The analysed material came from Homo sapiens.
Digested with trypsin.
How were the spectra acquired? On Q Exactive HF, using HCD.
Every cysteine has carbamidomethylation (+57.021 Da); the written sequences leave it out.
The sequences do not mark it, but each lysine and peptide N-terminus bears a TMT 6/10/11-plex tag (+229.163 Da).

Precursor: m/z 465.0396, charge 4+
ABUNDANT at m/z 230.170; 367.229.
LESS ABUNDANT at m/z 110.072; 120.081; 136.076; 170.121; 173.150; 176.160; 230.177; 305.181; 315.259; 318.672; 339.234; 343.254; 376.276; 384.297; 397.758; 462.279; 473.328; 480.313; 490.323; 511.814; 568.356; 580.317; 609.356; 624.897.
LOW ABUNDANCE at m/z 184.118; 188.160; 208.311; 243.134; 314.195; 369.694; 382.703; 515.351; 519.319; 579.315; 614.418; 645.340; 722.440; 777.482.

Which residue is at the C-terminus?
Lysine, written K.

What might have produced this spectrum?
HLELLVEYVRK (high, 99%)

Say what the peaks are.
{"110.072": "imm. H", "136.076": "imm. Y", "184.118": "b1^2", "230.170": "whole tag", "243.134": "internal LE", "305.181": "b3^2", "339.234": "a1", "367.229": "b1", "376.276": "y1", "397.758": "y4^2", "462.279": "y5^2", "480.313": "b2", "511.814": "y6^2", "515.351": "y2-NH3", "568.356": "y7^2", "609.356": "b3", "614.418": "y3-NH3", "624.897": "y8^2", "722.440": "b4", "777.482": "y4-NH3"}

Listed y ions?
y1, y4, y5, y6, y7 and y8.